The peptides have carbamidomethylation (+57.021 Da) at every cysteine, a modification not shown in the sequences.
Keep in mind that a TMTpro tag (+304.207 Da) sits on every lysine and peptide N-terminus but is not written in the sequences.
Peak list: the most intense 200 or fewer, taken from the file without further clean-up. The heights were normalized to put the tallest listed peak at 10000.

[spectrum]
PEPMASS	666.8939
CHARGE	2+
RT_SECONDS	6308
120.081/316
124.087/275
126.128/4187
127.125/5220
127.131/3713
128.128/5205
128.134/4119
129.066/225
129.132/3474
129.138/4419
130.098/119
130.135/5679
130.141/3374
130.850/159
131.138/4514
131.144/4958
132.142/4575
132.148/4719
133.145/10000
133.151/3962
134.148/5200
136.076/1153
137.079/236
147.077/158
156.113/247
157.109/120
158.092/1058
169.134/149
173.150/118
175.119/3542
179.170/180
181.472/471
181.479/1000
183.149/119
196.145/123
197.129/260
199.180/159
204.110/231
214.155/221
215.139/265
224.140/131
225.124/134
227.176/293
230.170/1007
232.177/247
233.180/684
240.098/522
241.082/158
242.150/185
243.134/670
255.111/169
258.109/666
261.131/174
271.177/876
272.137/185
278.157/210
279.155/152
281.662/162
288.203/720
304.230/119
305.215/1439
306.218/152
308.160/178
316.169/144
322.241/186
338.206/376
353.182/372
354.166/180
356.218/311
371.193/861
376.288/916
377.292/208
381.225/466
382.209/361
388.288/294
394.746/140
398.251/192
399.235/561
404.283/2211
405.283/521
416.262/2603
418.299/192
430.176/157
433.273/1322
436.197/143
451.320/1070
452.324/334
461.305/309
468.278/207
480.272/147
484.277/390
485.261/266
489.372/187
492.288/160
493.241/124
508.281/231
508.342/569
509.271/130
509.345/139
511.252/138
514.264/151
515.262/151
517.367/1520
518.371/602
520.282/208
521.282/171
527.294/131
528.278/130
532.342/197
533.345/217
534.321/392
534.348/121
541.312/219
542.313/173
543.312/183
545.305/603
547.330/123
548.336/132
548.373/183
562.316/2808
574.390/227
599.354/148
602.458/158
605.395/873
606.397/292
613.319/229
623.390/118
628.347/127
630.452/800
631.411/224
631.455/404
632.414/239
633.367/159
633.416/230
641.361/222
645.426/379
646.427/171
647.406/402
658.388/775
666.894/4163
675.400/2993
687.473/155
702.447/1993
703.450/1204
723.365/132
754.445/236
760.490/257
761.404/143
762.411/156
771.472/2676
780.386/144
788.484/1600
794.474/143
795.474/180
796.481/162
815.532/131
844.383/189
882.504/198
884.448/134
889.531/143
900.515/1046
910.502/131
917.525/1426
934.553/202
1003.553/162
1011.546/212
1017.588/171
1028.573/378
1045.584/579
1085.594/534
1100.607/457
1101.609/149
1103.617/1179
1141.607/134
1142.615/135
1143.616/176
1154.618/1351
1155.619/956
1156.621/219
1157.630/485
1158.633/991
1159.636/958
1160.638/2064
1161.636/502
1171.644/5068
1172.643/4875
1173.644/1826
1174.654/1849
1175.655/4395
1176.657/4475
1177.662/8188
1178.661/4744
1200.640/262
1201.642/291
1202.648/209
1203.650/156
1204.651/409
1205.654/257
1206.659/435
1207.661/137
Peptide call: QELLEQLR [near certain, 99%]
Share of listed intensity explained: 57%
Cleavages seen: 7 of 7
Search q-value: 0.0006
Protein match: Rootletin (Crocc, Q8CJ40)
Species: Mus musculus
Residues whose order the peaks leave open: none
Assignments: 126.128 -> reporter; 127.125 -> reporter; 127.131 -> reporter; 128.128 -> reporter; 128.134 -> reporter; 129.132 -> reporter; 129.138 -> reporter; 130.135 -> reporter; 130.141 -> reporter; 131.138 -> reporter; 131.144 -> reporter; 132.142 -> reporter; 132.148 -> reporter; 133.145 -> reporter; 133.151 -> reporter; 134.148 -> reporter; 157.109 -> y1-H2O; 158.092 -> y1-NH3; 175.119 -> y1; 271.177 -> y2-NH3; 288.203 -> y2; 305.215 -> cleaved tag; 306.218 -> cleaved tag 13C; 338.206 -> int ELL-H2O; 353.182 -> int LEQ-H2O; 356.218 -> int ELL; 371.193 -> int LEQ; 398.251 -> y3-H2O; 399.235 -> y3-NH3; 416.262 -> y3; 433.273 -> b1; 484.277 -> int LLEQ; 485.261 -> int ELLE; 527.294 -> y4-H2O; 528.278 -> y4-NH3; 534.321 -> a2; 545.305 -> y4; 562.316 -> b2; 641.361 -> y5-NH3; 647.406 -> a3; 658.388 -> y5; 666.894 -> precursor^2; 675.400 -> b3; 754.445 -> y6-NH3; 760.490 -> a4; 771.472 -> y6; 788.484 -> b4; 882.504 -> y7-H2O; 889.531 -> a5; 900.515 -> y7; 917.525 -> b5; 1017.588 -> a6; 1045.584 -> b6

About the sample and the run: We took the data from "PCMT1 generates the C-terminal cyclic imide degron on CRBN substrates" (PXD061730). Organisms in this study: Homo sapiens and Mus musculus. The sample: run type: fraction series; material: hippocampus; tmt channels: wild type and Crbn knockout mice (4 each); fraction: 7. The proteins were cleaved with trypsin. MS2 spectra: HCD, acquired on Orbitrap Eclipse.